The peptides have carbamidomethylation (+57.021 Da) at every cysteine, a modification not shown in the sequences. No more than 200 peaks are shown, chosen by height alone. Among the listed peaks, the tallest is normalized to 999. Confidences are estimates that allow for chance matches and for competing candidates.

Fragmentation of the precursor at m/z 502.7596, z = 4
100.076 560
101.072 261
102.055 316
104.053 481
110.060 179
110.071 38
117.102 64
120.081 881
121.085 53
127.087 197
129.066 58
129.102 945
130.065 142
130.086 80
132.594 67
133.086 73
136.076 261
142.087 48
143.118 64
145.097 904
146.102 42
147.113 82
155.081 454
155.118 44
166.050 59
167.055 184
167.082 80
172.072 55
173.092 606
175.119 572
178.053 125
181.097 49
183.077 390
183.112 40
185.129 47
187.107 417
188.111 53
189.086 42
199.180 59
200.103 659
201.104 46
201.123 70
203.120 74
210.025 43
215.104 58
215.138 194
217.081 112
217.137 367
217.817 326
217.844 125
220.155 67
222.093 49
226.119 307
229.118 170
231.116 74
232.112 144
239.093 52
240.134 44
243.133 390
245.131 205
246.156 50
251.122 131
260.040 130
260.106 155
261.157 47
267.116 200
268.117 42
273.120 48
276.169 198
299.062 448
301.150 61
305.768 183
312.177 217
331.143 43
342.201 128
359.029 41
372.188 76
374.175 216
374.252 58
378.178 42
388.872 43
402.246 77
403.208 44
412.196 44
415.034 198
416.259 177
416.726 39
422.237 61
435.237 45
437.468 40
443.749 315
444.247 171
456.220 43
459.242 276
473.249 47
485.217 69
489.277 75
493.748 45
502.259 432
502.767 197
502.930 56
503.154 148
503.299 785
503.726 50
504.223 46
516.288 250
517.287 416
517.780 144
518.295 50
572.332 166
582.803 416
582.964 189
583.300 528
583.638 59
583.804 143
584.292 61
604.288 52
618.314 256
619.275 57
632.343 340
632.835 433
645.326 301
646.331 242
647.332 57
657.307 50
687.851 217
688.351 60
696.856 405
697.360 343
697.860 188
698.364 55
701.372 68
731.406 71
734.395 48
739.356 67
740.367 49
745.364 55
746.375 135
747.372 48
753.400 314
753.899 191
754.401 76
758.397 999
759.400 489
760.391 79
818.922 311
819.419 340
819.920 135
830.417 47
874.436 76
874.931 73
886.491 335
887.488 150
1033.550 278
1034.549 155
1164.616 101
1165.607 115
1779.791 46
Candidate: ATAQMLEVMFKGEIFHR
Confidence in the match: 99%
Theoretical neutral mass: 2007.0070 Da; Mass error: +1.1 ppm; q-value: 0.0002; Source protein: Lipopolysaccharide-binding protein (LBP, P18428); Residues: 238-254; Residues whose order the peaks leave open: A1-T2, A3-Q4
Peak annotations:
101.072 immonium Q
102.055 immonium E
104.053 immonium M
110.071 immonium H
120.081 immonium F
121.085 immonium F M+1
145.097 a2
146.102 a2 M+1
155.081 b2-18
173.092 b2
175.119 y1
200.103 int. AQ
201.104 int. AQ M+1
201.123 int. EV-28
203.120 int. VM-28
215.138 int. LE-28
217.137 int. ML-28
226.119 b3-18
229.118 int. EV
231.116 int. VM
232.112 int. QM-28
243.133 int. LE
245.131 int. ML
260.106 int. QM
276.169 int. FK
301.150 int. TAQ
312.177 y2
331.143 int. AQM
342.201 int. LEV
372.188 b4
374.175 int. MLE
388.872 y9(3+)
435.237 y7-17(2+)
443.749 y7(2+)
444.247 y7(2+) M+1
459.242 y3
485.217 b5-18
517.287 y8(2+)
572.332 y4
582.803 y9(2+)
583.300 y9(2+) M+1
583.804 y9(2+) M+2
632.343 y10(2+)
645.326 b12-18(2+)
687.851 y11-18(2+)
688.351 y11-18(2+) M+1
696.856 y11(2+)
697.360 y11(2+) M+1
697.860 y11(2+) M+2
698.364 y11(2+) M+3
701.372 y5
745.364 b7
753.400 y12(2+)
753.899 y12(2+) M+1
754.401 y12(2+) M+2
758.397 y6
759.400 y6 M+1
818.922 y13(2+)
819.419 y13(2+) M+1
819.920 y13(2+) M+2
874.436 y14-17(2+)
874.931 y14-17(2+) M+1
886.491 y7
887.488 y7 M+1
1033.550 y8
1034.549 y8 M+1
1164.616 y9

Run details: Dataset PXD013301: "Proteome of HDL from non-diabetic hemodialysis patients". The sample was prepared from Homo sapiens. The protease used was trypsin. Acquisition was done on Q Exactive.